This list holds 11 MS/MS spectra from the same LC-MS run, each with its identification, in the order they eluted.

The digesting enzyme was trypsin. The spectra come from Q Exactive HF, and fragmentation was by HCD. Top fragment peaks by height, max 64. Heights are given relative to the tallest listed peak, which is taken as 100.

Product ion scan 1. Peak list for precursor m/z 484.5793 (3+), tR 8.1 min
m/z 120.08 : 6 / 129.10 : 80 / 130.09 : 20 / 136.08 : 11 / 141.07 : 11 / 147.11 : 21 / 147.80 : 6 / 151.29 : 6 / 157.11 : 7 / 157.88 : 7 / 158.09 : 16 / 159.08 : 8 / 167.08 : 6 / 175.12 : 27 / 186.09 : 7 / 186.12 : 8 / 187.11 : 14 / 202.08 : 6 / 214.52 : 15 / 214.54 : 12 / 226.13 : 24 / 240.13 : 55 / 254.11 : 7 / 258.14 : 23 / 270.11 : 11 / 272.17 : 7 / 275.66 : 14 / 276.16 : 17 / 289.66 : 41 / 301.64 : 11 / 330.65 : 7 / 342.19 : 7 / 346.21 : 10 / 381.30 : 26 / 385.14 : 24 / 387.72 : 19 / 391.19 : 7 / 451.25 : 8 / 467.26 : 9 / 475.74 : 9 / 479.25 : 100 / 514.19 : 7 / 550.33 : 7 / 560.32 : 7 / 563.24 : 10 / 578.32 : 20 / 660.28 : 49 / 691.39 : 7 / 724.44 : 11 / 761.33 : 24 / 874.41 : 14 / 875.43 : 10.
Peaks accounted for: 147.11 [y1] | 276.16 [y2] | 391.19 [y3] | 563.24 [y5] | 660.28 [y6] | 330.65 [y6(2+)] | 761.33 [y7] | 874.41 [y8] | 342.19 [b3] | 479.25 [b4] | 240.13 [b4(2+)] | 578.32 [b5] | 289.66 [b5(2+)] | 691.39 [b6] | 346.21 [b6(2+)] | 129.10 [y1-H2O] | 130.09 [y1-NH3] | 258.14 [y2-H2O] | 387.72 [b7-H2O(2+)] | 451.25 [a4] | 158.09 [GQ-CO internal] | 186.09 [GQ internal] | 270.11 [PGD internal] | 385.14 [PGDD internal]
Putative peptide: RGQHVLTPGDDEK
Match probability: 0.99
Other contenders: none
Calculated monoisotopic mass: 1450.7165 Da; Precursor mass error: -0.3 ppm; Explained intensity: 67%; Order not shown by the fragments: R1-Q3, G9-D10

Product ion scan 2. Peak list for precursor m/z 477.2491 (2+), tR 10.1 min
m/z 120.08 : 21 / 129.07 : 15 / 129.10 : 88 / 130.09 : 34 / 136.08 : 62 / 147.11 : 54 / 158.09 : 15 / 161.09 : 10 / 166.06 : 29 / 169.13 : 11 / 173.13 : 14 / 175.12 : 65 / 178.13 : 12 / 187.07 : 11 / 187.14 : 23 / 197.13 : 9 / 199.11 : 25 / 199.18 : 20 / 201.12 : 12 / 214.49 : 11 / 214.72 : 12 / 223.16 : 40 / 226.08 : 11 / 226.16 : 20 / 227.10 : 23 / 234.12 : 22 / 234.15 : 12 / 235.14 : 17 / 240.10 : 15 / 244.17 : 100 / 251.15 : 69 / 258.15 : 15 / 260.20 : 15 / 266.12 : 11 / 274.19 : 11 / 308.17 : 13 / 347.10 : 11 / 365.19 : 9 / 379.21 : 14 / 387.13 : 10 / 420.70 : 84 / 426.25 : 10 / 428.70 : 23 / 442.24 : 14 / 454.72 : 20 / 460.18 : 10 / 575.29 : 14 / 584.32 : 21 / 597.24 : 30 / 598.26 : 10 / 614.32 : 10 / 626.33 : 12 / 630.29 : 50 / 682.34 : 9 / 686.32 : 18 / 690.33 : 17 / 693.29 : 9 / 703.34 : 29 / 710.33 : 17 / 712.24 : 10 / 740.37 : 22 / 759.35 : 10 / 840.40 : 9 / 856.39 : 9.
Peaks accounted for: 147.11 [y1] | 244.17 [y2] | 575.29 [y5] | 703.34 [y6] | 840.40 [y7] | 420.70 [y7(2+)] | 251.15 [b2] | 379.21 [b3] | 597.24 [b5] | 710.33 [b6] | 129.10 [y1-H2O] | 130.09 [y1-NH3] | 226.16 [y2-H2O] | 686.32 [y6-NH3] | 223.16 [a2] | 682.34 [a6] | 347.10 [QC[+58.0055]G internal] | 460.18 [QC[+58.0055]GL internal]
Putative peptide: LHQC[+58.0055]GLPK
Match probability: 0.90
Other contenders: none

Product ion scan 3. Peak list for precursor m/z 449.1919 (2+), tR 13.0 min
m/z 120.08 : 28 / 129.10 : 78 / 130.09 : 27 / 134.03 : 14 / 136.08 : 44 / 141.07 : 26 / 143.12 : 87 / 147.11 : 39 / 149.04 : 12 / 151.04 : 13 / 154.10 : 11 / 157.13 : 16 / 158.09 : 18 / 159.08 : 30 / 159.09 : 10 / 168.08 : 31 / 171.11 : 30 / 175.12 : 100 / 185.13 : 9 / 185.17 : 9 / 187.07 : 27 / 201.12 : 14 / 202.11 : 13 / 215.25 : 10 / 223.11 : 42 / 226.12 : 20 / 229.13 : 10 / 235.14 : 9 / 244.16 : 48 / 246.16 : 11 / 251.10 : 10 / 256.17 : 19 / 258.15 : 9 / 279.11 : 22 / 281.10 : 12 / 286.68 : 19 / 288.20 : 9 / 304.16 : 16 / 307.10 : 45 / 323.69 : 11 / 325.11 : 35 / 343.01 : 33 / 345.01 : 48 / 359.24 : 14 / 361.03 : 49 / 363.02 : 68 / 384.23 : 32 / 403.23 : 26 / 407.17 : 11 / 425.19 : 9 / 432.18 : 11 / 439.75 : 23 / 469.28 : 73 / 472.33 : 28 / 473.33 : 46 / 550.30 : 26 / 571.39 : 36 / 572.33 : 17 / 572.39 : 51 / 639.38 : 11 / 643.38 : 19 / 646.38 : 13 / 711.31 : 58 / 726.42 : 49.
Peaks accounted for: 175.12 [y1] | 304.16 [y2] | 403.23 [y3] | 550.30 [y4] | 711.31 [y5] | 187.07 [b2] | 158.09 [y1-NH3] | 159.08 [a2] | 120.08 [imm. F]
Putative peptide: GEC[+58.0055]FVER
Match probability: 0.90
Other contenders: none

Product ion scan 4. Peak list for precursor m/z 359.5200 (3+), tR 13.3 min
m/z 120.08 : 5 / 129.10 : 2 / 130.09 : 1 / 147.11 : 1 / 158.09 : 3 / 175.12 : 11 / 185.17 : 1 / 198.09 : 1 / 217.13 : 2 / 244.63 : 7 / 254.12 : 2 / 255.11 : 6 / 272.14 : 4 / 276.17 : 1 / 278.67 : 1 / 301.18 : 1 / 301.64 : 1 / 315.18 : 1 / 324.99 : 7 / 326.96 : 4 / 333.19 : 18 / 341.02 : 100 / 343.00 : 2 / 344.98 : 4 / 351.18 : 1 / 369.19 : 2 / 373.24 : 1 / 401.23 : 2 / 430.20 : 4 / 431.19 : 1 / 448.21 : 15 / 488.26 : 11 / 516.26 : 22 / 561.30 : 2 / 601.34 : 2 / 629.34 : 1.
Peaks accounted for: 175.12 [y1] | 276.17 [y2] | 333.19 [y3] | 448.21 [y4] | 561.30 [y5] | 272.14 [b2] | 369.19 [b3] | 516.26 [b4] | 629.34 [b5] | 315.18 [b5(2+)] | 158.09 [y1-NH3] | 430.20 [y4-H2O] | 431.19 [y4-NH3] | 254.12 [b2-H2O] | 255.11 [b2-NH3] | 351.18 [b3-H2O] | 488.26 [a4] | 601.34 [a5] | 401.23 [RPF internal] | 120.08 [imm. F]
Putative peptide: DRPFLDGTR
Match probability: 0.99
Other contenders: none
Calculated monoisotopic mass: 1075.5411 Da; Precursor mass error: -2.7 ppm; Explained intensity: 45%; Order not shown by the fragments: D1-R2

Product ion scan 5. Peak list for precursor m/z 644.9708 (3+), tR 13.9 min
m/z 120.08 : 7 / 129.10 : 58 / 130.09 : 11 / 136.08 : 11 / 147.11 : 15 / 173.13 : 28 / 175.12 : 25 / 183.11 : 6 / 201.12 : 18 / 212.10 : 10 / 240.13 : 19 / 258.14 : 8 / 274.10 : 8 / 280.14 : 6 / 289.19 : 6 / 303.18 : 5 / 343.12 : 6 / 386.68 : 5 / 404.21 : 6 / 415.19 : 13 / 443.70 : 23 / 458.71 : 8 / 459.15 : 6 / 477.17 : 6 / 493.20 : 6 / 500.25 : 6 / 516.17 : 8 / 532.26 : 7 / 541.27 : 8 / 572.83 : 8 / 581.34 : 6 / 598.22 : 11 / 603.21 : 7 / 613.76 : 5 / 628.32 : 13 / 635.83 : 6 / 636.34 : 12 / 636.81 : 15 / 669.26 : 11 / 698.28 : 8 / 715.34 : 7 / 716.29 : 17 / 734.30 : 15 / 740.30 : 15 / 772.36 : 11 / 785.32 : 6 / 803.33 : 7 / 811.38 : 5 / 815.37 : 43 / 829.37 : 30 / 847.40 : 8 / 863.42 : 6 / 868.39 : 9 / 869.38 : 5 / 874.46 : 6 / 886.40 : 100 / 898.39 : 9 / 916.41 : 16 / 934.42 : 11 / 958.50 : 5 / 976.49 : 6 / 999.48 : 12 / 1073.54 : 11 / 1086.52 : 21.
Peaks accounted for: 147.11 [y1] | 289.19 [y3] | 404.21 [y4] | 541.27 [y5] | 715.34 [y7] | 772.36 [y8] | 386.68 [y8(2+)] | 829.37 [y9] | 415.19 [y9(2+)] | 886.40 [y10] | 443.70 [y10(2+)] | 999.48 [y11] | 500.25 [y11(2+)] | 1086.52 [y12] | 258.14 [b2] | 734.30 [b6] | 934.42 [b8] | 129.10 [y1-H2O] | 130.09 [y1-NH3] | 201.12 [y2-NH3] | 811.38 [y9-H2O] | 868.39 [y10-H2O] | 869.38 [y10-NH3] | 240.13 [b2-H2O] | 516.17 [b4-H2O] | 603.21 [b5-H2O] | 716.29 [b6-H2O] | 916.41 [b8-H2O] | 458.71 [b8-H2O(2+)] | 477.17 [C[+58.0055]DSI internal]
Putative peptide: EKC[+58.0055]DSIISIGGGSSHDAAK
Match probability: 0.90
Other contenders: none

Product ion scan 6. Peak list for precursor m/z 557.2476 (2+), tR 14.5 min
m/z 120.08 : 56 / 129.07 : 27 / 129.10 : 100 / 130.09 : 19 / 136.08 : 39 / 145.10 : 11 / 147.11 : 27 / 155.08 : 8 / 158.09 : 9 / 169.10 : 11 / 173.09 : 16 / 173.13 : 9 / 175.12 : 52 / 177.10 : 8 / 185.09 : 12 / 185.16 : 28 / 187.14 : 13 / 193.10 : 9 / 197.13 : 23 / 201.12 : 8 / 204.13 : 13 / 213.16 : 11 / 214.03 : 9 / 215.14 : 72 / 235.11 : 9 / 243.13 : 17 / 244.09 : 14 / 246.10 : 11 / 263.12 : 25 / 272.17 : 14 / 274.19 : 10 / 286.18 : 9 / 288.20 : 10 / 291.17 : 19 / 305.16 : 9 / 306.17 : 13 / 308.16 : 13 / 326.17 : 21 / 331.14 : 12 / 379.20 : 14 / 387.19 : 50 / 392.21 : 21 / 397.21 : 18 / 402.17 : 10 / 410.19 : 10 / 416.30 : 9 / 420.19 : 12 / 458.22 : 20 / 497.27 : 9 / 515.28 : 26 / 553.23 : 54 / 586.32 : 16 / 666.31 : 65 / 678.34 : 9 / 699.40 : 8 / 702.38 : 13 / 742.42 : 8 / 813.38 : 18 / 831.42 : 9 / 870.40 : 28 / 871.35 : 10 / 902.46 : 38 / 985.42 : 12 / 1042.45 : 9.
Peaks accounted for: 147.11 [y1] | 204.13 [y2] | 291.17 [y3] | 392.21 [y4] | 553.23 [y5] | 666.31 [y6] | 813.38 [y7] | 870.40 [y8] | 985.42 [y9] | 1042.45 [y10] | 129.07 [b2] | 244.09 [b3] | 129.10 [y1-H2O] | 130.09 [y1-NH3] | 120.08 [imm. F]
Putative peptide: AGDGFIC[+58.0055]TSGK
Match probability: 0.90
Other contenders: none

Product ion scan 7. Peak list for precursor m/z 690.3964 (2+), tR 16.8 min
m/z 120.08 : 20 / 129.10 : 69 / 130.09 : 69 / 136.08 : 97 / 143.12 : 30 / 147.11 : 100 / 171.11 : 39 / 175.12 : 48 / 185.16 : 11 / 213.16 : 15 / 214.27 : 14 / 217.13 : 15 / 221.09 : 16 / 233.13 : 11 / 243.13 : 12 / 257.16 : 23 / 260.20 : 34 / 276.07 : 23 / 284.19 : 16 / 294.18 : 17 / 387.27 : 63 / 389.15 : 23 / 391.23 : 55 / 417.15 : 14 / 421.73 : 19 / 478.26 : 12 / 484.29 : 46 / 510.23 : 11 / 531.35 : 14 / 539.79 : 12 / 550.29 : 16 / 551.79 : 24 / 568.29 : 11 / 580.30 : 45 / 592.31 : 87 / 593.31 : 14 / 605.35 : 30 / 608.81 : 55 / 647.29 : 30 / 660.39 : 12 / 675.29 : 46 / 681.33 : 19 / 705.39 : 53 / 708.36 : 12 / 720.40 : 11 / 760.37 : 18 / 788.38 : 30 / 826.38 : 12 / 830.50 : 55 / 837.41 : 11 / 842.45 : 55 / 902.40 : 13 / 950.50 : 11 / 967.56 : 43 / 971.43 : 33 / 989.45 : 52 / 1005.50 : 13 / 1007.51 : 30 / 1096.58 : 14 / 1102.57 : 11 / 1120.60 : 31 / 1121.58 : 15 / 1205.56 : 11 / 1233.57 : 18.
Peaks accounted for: 147.11 [y1] | 260.20 [y2] | 531.35 [y5] | 660.39 [y6] | 830.50 [y8] | 967.56 [y9] | 484.29 [y9(2+)] | 605.35 [y11(2+)] | 171.11 [b2] | 284.19 [b3] | 550.29 [b5] | 720.40 [b7] | 950.50 [b9] | 1007.51 [b10] | 1120.60 [b11] | 129.10 [y1-H2O] | 130.09 [y1-NH3] | 539.79 [y10-H2O(2+)] | 551.79 [b11-H2O(2+)] | 143.12 [a2]
Putative peptide: AVLEHGIETGIIK
Match probability: 0.99
Other contenders: none
Calculated monoisotopic mass: 1378.7820 Da; Precursor mass error: -2.7 ppm; Explained intensity: 37%; Order not shown by the fragments: A1-V2, G6-I7

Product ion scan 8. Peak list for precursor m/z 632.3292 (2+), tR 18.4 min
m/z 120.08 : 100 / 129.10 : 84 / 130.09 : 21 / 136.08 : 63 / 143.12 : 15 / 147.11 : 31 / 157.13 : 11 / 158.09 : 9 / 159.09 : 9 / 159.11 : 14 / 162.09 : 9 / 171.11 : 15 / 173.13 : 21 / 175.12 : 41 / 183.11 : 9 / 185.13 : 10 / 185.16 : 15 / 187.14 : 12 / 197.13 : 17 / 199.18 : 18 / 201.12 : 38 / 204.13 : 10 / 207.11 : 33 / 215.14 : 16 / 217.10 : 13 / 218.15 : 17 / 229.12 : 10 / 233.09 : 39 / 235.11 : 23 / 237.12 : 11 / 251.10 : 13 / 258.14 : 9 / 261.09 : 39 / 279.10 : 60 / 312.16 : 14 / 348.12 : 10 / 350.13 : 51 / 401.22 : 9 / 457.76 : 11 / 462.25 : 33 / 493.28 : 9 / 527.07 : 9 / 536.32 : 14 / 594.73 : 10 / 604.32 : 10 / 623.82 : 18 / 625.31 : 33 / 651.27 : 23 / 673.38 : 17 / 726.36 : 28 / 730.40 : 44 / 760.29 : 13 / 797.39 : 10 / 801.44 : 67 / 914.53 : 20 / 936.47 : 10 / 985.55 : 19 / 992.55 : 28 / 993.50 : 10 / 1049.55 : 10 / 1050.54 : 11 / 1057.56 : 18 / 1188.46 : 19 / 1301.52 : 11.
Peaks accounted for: 175.12 [y1] | 536.32 [y4] | 673.38 [y5] | 730.40 [y6] | 801.44 [y7] | 401.22 [y7(2+)] | 914.53 [y8] | 457.76 [y8(2+)] | 985.55 [y9] | 493.28 [y9(2+)] | 279.10 [b2] | 350.13 [b3] | 158.09 [y1-NH3] | 261.09 [b2-H2O] | 251.10 [a2] | 623.82 [prec-NH3(2+)] | 157.13 [AL-CO internal] | 185.13 [AL internal] | 187.14 [TL-CO internal] | 197.13 [TL-H2O internal] | 215.14 [TL internal] | 120.08 [imm. F] | 136.08 [imm. Y]
Putative peptide: YDALAGHTLFR
Match probability: 0.99
Other contenders: none
Calculated monoisotopic mass: 1262.6408 Da; Precursor mass error: +2.4 ppm; Explained intensity: 47%; Order not shown by the fragments: Y1-D2, T8-F10

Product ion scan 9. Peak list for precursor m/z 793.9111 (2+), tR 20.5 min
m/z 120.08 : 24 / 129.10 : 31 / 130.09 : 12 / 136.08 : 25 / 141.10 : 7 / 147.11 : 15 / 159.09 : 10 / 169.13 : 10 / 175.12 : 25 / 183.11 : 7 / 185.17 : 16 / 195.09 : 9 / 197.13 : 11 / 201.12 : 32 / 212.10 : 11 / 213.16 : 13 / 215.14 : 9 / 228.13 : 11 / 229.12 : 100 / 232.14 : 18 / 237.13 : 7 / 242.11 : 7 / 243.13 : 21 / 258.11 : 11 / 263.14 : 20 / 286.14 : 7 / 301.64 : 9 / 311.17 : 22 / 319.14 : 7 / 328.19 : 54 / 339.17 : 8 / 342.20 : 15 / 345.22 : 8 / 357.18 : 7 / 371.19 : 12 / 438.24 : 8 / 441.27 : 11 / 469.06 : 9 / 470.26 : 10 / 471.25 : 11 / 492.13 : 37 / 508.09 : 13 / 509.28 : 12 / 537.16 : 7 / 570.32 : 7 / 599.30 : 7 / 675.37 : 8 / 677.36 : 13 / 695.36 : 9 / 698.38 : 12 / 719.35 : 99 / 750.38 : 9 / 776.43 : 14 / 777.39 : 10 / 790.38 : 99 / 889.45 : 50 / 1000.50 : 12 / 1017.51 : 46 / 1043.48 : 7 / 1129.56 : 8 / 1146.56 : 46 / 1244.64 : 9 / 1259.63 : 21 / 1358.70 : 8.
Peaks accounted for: 175.12 [y1] | 232.14 [y2] | 719.35 [y6] | 790.38 [y7] | 889.45 [y8] | 1017.51 [y9] | 1146.56 [y10] | 1259.63 [y11] | 1358.70 [y12] | 229.12 [b2] | 328.19 [b3] | 441.27 [b4] | 570.32 [b5] | 698.38 [b6] | 1000.50 [y9-NH3] | 201.12 [a2] | 185.17 [VL-CO internal] | 212.10 [PN internal] | 213.16 [VL internal] | 215.14 [LE-CO internal] | 228.13 [QV internal] | 243.13 [LE internal] | 258.11 [EQ internal] | 339.17 [EQV-H2O internal] | 342.20 [EVL internal] | 357.18 [EQV internal] | 371.19 [LEQ internal] | 470.26 [VLEQ internal] | 471.25 [EVLE internal] | 120.08 [imm. F]
Putative peptide: VEVLEQVAPNFEGR
Match probability: 0.99
Other contenders: none
Calculated monoisotopic mass: 1585.8100 Da; Precursor mass error: -1.5 ppm; Explained intensity: 67%; Order not shown by the fragments: V1-E2, P9-E12

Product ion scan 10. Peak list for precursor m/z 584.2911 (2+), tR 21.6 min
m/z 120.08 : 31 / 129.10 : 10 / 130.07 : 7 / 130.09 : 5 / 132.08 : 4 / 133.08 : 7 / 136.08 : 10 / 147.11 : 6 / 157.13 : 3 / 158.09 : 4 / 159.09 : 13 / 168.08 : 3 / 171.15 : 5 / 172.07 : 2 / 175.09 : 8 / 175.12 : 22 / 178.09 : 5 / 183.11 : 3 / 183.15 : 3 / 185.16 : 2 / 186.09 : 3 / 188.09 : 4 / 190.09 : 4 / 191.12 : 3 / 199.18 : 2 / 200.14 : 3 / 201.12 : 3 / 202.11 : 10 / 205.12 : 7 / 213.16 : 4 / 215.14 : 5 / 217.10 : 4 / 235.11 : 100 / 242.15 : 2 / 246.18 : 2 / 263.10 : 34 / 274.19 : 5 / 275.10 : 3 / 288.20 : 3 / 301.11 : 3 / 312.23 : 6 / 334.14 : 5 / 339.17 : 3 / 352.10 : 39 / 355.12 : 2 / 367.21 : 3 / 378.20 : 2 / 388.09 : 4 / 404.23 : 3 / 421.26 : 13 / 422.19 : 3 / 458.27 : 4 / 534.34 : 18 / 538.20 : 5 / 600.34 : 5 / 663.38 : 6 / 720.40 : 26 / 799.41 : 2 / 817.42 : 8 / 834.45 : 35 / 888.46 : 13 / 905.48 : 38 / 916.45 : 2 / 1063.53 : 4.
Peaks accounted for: 175.12 [y1] | 274.19 [y2] | 421.26 [y3] | 534.34 [y4] | 663.38 [y5] | 720.40 [y6] | 834.45 [y7] | 905.48 [y8] | 263.10 [b2] | 334.14 [b3] | 158.09 [y1-NH3] | 404.23 [y3-NH3] | 817.42 [y7-NH3] | 888.46 [y8-NH3] | 235.11 [a2] | 172.07 [NG internal] | 186.09 [AN internal] | 301.11 [NGE internal] | 120.08 [imm. F]
Putative peptide: DFANGEIFVR
Match probability: 0.99
Other contenders: none
Calculated monoisotopic mass: 1166.5720 Da; Precursor mass error: -3.7 ppm; Explained intensity: 61%; Order not shown by the fragments: D1-F2

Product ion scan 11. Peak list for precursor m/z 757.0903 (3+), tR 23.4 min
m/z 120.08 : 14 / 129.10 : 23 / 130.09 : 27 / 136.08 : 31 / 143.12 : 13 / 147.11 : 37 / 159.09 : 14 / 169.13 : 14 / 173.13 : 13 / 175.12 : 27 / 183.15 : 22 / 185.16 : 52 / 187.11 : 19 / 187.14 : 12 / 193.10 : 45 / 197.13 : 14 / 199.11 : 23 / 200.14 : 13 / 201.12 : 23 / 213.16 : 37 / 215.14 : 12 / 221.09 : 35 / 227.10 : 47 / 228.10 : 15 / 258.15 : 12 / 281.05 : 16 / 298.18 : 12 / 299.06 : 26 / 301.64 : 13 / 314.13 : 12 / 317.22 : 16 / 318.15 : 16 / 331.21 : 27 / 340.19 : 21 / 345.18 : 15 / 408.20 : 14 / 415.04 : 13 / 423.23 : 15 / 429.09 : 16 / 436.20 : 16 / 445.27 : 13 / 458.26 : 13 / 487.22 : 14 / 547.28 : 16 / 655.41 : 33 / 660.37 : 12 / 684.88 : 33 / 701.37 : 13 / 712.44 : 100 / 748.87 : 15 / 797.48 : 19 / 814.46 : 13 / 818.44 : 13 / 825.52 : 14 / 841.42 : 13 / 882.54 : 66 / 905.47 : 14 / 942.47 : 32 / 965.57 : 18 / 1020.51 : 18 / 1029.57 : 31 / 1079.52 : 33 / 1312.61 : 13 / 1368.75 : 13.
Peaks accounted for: 147.11 [y1] | 317.22 [y3] | 445.27 [y4] | 655.41 [y6] | 712.44 [y7] | 825.52 [y8] | 882.54 [y9] | 1029.57 [y10] | 1368.75 [y13] | 684.88 [y13(2+)] | 213.16 [b2] | 458.26 [b5] | 814.46 [b9] | 129.10 [y1-H2O] | 130.09 [y1-NH3] | 185.16 [a2] | 258.15 [TGV internal] | 298.18 [LSP internal] | 314.13 [SPE internal] | 318.15 [IM(+15.99)G internal] | 340.19 [PEI internal] | 345.18 [VSTG internal] | 487.22 [PEIM(+15.99) internal]
Putative peptide: IVSTGVSGLSPEIM(+15.99)GLGPIQAVK
Match probability: 0.99
Other contenders: none
Calculated monoisotopic mass: 2268.2399 Da; Precursor mass error: +4.0 ppm; Explained intensity: 44%; Order not shown by the fragments: I1-V2, S3-G5, V6-L9, P11-I13, P18-I19, A21-V22